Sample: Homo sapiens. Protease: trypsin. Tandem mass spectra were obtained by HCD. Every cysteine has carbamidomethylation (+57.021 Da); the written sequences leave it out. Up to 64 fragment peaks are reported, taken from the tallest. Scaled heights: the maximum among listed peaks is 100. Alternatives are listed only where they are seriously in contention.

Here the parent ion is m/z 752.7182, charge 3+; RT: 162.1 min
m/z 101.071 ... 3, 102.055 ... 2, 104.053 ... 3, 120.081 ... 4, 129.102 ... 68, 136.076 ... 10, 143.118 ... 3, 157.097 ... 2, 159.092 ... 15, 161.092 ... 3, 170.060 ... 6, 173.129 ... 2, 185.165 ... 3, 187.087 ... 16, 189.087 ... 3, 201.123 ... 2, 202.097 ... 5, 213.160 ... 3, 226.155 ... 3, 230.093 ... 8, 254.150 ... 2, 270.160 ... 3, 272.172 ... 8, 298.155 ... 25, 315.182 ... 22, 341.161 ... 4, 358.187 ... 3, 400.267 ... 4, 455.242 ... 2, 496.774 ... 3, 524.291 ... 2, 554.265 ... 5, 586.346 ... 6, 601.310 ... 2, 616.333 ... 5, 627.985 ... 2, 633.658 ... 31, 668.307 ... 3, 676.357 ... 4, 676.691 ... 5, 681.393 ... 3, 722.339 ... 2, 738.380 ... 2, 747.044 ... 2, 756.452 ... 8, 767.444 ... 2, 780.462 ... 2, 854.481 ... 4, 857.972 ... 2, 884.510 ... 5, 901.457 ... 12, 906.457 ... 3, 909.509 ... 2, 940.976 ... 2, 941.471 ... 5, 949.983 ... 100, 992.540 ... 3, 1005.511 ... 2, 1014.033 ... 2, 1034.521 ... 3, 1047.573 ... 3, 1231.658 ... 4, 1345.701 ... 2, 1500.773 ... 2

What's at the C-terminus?
Arginine [R].

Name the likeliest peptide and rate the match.
(+43.01)-WKPPMIDNPSYQGIWKPR (prob. 99%)

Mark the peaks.
101.07 (immonium Q), 104.05 (immonium M), 136.08 (immonium Y), 159.09 (immonium W), 202.10 (a1), 226.16 (int. KP), 230.09 (b1), 272.17 (y2), 315.18 (int. WK), 341.16 (b2-17), 358.19 (b2), 400.27 (y3), 455.24 (b3), 524.29 (y8^2), 554.27 (int. PPMID), 586.35 (y4), 601.31 (y15^3), 616.33 (y10^2), 633.66 (y16^3), 668.31 (int. PPMIDN), 676.36 (y17^3), 676.69 (y17^3 iso1), 747.04 (precursor-17^3), 756.45 (y6), 884.51 (y7), 901.46 (y15^2), 940.98 (y16-18^2), 941.47 (y16-17^2), 949.98 (y16^2), 1005.51 (y17-17^2), 1014.03 (y17^2), 1047.57 (y8), 1231.66 (y10), 1345.70 (y11)